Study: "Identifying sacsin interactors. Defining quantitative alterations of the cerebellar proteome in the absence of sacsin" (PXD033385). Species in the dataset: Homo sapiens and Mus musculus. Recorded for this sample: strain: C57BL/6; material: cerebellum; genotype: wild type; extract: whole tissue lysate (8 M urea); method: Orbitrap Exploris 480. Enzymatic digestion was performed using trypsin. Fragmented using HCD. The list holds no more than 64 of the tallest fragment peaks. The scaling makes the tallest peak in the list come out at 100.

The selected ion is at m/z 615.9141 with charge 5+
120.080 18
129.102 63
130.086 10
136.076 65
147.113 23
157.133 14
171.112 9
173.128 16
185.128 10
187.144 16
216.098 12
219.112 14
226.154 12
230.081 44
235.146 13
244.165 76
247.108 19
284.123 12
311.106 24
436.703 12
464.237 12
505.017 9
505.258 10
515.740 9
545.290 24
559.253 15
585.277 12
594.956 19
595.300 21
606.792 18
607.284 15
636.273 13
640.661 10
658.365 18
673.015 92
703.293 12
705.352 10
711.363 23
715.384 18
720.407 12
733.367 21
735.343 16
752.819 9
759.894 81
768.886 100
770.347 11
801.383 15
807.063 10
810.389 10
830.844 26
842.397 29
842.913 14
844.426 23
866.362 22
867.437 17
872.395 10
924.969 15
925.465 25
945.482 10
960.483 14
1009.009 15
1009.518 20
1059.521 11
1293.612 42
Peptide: TGRVMLGETNPADSKPGTIRGDFCIQVGR, probability 0.90
Formula: C129H215N41O42S2 | Calculated mass: 3074.5390 Da | Error: -1.6 ppm | Explained intensity: 31% | Bond coverage: 10 of 28 | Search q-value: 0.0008 | Precursor neutral mass: 3074.534 Da | Stretches of unproven order: T1-M5, D13-K15, G17-R29
Interpreted peaks:
| m/z | ion |
|---|---|
| 120.080 | imm(F) |
| 284.123 | internal PAD |
| 464.237 | b9-H2O^2+ |
| 545.290 | b5 |
| 640.661 | y18^3+ |
| 658.365 | b6 |
| 673.015 | y19^3+ |
| 711.363 | y13^2+ |
| 715.384 | b7 |
| 759.894 | y14^2+ |
| 844.426 | b8 |
| 924.969 | y17^2+ |
| 925.465 | y17^2+ isotope |
| 945.482 | b9 |
| 960.483 | y18^2+ |
| 1009.009 | y19^2+ |
| 1009.518 | y19^2+ isotope |
| 1059.521 | b10 |